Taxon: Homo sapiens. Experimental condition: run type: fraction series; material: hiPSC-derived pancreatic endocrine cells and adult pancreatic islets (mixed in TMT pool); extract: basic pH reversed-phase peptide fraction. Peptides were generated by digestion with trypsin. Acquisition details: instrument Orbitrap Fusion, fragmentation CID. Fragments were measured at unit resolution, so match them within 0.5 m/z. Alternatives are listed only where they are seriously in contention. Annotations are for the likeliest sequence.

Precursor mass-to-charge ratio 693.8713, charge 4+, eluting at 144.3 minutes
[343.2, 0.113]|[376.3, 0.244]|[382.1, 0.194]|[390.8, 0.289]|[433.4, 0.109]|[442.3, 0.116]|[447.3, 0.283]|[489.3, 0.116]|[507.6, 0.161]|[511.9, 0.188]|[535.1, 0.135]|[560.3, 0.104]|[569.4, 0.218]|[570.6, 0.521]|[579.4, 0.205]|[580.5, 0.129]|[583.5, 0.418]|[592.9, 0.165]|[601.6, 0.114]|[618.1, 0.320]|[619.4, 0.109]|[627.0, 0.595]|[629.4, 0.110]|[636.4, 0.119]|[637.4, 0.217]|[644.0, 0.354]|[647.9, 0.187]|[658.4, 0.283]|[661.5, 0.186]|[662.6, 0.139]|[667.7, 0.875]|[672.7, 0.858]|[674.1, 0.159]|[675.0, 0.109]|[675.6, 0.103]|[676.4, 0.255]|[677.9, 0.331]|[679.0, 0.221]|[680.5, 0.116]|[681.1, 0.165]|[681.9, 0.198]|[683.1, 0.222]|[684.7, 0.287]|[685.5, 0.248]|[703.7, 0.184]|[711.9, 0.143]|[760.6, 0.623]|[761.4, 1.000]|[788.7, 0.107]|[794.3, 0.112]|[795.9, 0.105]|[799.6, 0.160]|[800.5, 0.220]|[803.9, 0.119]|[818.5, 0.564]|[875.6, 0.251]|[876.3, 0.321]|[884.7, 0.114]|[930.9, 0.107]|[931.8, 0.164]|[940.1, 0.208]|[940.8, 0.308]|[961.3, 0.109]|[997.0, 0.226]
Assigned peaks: y1 +K(tmt) 376.3; y2 +I 489.3; y3 +F 636.4; y7²⁺ 583.5; y10²⁺ +PEE 761.4; y11²⁺ +D 818.5; y12²⁺ +D 876.3; y13²⁺ +E 940.8; y14²⁺ +L 997.0; b1 +(tmt)-L 343.2; b2 +V 442.3; b3 +H 579.4; b5²⁺ +SN 390.8; b6²⁺ +L 447.3; b7²⁺ +E 511.9; b8²⁺ +D 569.4; b9²⁺ +D 627.0; b10²⁺ +P 675.6; y3-NH3 619.4
Peptide: (tmt)-LVHSNLEDDPEEIRMEFIK(tmt)
Certainty: almost certain
Also possible: n/a
PTMs: a TMT 6/10/11-plex tag on the N-terminus and a TMT 6/10/11-plex tag on K19; Formula: C117[13C]8H200N28[15N]2O38S; Calculated mass: 2771.4570 Da; Cleavages seen: 13 of 18; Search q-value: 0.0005; From protein: Intraflagellar transport protein 22 homolog (IFT22, Q9H7X7); Residues: 145-163; Species: Homo sapiens; Measured neutral mass: 2771.456 Da